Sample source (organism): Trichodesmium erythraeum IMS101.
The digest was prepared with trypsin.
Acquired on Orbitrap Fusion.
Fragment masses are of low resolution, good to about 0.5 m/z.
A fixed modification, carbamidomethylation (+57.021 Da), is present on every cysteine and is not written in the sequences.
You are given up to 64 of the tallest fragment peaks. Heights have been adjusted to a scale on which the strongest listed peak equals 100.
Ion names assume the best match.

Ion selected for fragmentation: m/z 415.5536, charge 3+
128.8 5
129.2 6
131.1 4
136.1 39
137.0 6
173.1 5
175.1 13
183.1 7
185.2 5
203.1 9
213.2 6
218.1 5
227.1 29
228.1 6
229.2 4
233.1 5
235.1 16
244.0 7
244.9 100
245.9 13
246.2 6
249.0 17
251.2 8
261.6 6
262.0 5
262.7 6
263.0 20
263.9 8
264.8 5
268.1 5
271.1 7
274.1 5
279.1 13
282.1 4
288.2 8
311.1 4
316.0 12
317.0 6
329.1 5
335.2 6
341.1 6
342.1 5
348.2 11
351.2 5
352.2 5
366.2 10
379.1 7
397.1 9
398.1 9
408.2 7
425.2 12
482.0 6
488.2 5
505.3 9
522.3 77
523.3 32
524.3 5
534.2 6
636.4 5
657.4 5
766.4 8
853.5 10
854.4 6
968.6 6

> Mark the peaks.
  136.1 Imm-Y
  175.1 y1
  288.2 y2
  425.2 y3
  505.3 y4-NH3
  522.3 y4
  523.3 y4 isotope
  766.4 y6
  853.5 y7
  854.4 y7 isotope
  968.6 y8

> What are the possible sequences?
LYDSMIPHIR, 99%

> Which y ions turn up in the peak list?
y1, y2, y3, y4, y6, y7 and y8.

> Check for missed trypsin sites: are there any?
Missed cleavages: none.